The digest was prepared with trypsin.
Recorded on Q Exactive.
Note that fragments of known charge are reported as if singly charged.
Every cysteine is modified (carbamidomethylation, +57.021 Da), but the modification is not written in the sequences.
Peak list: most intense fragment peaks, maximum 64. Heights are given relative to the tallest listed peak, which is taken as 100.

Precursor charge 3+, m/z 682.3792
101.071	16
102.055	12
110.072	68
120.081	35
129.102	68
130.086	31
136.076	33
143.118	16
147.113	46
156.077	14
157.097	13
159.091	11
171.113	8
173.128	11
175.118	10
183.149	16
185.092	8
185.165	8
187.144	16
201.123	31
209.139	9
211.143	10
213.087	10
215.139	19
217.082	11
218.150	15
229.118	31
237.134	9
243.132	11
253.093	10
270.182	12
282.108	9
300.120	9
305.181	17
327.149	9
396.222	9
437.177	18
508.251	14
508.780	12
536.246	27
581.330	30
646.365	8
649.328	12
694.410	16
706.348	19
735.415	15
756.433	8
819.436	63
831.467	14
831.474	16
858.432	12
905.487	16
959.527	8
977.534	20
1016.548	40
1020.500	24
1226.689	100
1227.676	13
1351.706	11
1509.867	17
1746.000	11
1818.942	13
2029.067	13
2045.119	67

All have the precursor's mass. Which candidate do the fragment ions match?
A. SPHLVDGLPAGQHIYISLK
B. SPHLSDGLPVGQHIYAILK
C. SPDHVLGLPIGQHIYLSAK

C, i.e. SPDHVLGLPIGQHIYLSAK. Match counts for b and y ions: 6 for A, 3 for B and 20 for C.

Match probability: 0.99
Fragment ions:
1226.689: y11
110.072: imm H
129.102: y1-18
2045.119: prec
819.436: b8
147.113: y1
1016.548: y9
136.076: imm Y
130.086: y1-17
201.123: y2-17
581.330: y5
536.246: b5
706.348: b7
437.177: b4
1509.867: y14
305.181: y3
694.410: y6
143.118: LG-28 internal
101.071: imm Q
831.474: y7
183.149: LP-28 internal
905.487: b17-18^2
218.150: y2
508.251: a5
157.097: a2
508.780: y9^2
270.182: VLG internal
649.328: b6
1351.706: b13
1746.000: y16
253.093: DH internal
213.087: PD internal
211.143: LP internal
282.108: b3-18
396.222: PIGQ internal
300.120: b3
209.139: HV-28 internal
237.134: HV internal
646.365: PIGQHI internal
171.113: LG internal
959.527: y8
185.092: b2